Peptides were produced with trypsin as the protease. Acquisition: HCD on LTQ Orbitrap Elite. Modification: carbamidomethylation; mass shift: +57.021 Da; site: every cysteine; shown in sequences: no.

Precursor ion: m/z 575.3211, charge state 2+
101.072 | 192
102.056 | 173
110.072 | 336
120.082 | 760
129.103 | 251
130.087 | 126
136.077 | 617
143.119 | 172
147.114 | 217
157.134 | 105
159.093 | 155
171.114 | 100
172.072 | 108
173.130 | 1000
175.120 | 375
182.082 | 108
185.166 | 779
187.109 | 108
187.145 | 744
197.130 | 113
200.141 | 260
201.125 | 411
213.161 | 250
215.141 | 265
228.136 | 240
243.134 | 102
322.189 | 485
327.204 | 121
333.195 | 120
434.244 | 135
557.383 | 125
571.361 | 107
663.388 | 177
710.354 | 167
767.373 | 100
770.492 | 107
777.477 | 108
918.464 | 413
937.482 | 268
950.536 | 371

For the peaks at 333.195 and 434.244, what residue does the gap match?
Gap of 101.049 observed, consistent with residue mass 101.048 for threonine (T).

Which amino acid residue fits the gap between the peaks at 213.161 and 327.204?
With a residue mass of 114.043, asparagine (N) matches the gap of 114.043.

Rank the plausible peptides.
#1 LVNLFETWK 0.99

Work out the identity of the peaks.
a(2) 185.17
F immonium 120.08
y(7) 937.48
y(1)-18 129.10
b(2) 213.16
y(1) 147.11
E immonium 102.06
y(5) 710.35
W immonium 159.09
y(3) 434.24
y(1)-17 130.09
b(3) 327.20
y(2) 333.20